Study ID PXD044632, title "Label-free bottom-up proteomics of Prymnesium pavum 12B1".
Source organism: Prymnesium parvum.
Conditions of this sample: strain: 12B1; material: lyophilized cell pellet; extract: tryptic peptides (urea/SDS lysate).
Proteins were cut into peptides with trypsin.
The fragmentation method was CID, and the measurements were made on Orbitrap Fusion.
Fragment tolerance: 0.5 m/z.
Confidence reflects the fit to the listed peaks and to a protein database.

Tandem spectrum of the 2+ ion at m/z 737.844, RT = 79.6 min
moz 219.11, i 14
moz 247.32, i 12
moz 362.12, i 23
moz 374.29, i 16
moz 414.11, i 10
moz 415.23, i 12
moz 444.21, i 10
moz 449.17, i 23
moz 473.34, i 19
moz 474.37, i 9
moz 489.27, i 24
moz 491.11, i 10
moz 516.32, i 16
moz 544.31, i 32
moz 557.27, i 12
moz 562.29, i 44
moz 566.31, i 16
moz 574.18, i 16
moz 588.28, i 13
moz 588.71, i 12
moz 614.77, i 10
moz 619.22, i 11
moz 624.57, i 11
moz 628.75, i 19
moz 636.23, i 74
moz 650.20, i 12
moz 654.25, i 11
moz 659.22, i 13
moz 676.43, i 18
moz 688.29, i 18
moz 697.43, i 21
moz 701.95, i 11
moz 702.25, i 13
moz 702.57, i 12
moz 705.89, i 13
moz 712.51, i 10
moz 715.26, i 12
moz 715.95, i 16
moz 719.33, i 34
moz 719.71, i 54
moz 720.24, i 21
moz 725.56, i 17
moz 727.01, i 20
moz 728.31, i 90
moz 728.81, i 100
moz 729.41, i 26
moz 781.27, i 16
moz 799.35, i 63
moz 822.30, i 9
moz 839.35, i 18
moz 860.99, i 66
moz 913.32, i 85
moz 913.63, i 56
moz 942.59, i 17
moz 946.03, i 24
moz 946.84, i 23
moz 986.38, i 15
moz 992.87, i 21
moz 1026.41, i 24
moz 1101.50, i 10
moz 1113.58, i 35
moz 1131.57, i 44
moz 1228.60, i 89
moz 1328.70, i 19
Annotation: y3+ = 374.29, y4+ = 489.27, y5+ = 636.23, y6+ = 799.35, y7+ = 913.32, y8+ = 1026.41, y9+ = 1113.58, y9++ = 557.27, y10+ = 1228.60, y10++ = 614.77, y11++ = 688.29, b2+ = 247.32, b3+ = 362.12, b4+ = 449.17, b5+ = 562.29, b6+ = 676.43, b7+ = 839.35, b8+ = 986.38, b9+ = 1101.50, b11+ = 1328.70, y5-NH3+ = 619.22, y6-H2O+ = 781.27, b5-H2O+ = 544.31, b6-NH3+ = 659.22, b7-NH3+ = 822.30, a2+ = 219.11, precursor-H2O++ = 728.81
Assignment: VFDSLNYM[Oxidation]DNLK - 0.99
Calculated mass: 1473.6810 Da
Matched intensity: 50%
Cleavages seen: 10 of 11
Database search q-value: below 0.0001
Protein match: Pyruvate carboxylase (AB1Y20_000691, A0AB34K658)
Observed mass: 1473.673 Da